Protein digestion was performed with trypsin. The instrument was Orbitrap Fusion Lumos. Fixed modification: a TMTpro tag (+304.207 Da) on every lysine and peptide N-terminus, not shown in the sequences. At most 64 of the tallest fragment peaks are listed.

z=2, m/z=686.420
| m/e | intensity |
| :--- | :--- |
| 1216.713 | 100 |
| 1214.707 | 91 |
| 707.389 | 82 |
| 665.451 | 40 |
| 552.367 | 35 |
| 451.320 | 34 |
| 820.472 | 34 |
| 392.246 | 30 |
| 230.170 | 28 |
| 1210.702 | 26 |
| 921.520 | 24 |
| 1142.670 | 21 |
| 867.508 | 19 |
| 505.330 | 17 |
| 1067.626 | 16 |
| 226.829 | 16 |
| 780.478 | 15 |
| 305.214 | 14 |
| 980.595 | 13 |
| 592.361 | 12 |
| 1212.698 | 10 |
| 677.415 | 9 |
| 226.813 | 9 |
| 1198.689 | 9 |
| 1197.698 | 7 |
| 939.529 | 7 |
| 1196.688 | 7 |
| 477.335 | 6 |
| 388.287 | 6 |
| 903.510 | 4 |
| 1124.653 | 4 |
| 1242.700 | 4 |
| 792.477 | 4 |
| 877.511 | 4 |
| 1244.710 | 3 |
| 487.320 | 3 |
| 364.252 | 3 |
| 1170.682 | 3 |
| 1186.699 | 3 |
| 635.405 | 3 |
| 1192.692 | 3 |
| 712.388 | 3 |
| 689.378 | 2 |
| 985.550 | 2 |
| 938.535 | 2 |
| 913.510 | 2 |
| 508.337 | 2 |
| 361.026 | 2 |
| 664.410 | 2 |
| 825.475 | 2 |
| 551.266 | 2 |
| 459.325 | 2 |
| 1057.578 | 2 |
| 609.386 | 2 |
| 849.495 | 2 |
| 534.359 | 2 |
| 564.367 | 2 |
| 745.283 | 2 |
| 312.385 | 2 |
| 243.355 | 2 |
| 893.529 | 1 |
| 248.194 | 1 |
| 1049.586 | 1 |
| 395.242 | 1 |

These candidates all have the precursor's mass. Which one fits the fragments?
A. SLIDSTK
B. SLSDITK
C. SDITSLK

Chosen: B (SLSDITK).

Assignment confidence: 0.99
Interpreted peaks: 305.214 -> cleaved tag; 364.252 -> a1+; 392.246 -> b1+; 451.320 -> y1+; 477.335 -> a2+; 487.320 -> b2-H2O+; 505.330 -> b2+; 534.359 -> y2-H2O+; 552.367 -> y2+; 564.367 -> a3+; 592.361 -> b3+; 665.451 -> y3+; 677.415 -> p-H2O++; 689.378 -> b4-H2O+; 707.389 -> b4+; 780.478 -> y4+; 792.477 -> a5+; 820.472 -> b5+; 849.495 -> y5-H2O+; 867.508 -> y5+; 893.529 -> a6+; 903.510 -> b6-H2O+; 921.520 -> b6+; 980.595 -> y6+